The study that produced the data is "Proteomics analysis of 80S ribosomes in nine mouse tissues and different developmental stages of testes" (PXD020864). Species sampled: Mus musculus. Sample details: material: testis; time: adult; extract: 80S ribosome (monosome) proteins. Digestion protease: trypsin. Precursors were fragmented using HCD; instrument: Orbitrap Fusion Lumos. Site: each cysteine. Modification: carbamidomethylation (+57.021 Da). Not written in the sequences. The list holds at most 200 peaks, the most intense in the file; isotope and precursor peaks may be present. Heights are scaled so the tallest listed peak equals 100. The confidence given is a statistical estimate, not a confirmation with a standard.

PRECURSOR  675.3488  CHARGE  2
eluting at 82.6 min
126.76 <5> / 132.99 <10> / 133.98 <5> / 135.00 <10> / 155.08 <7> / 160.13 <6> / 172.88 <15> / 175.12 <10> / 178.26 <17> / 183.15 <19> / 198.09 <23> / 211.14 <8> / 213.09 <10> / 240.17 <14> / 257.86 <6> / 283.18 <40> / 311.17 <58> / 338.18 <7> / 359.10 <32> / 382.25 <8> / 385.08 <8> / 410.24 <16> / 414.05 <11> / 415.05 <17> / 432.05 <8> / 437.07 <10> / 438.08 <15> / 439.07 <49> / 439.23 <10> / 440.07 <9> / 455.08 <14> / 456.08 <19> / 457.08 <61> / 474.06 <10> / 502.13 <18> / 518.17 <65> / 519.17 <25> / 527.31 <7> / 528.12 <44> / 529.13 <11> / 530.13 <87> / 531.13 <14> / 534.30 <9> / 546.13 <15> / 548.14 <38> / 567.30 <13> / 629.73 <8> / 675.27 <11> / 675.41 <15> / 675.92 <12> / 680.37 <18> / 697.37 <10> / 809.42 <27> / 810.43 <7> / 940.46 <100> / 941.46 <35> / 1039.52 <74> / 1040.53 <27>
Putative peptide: [+43.0058]-GPIVMELQTYR 85%
Modified residues: carbamylation on the N-terminus; Chemical formula: C59H96N16O18S; Theoretical neutral mass: 1348.6809 Da; Error: +1.6 ppm; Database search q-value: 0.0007; Stretches of unproven order: G1-P2
Annotation:
940.46  y7
1039.52  y8
311.17  b3
283.18  a3
941.46  y7 M+1
809.42  y6
1040.53  y8 M+1
198.09  b2
680.37  y5
410.24  b4
567.30  y4
439.23  y3
175.12  y1
382.25  a4
338.18  y2
810.43  y6 M+1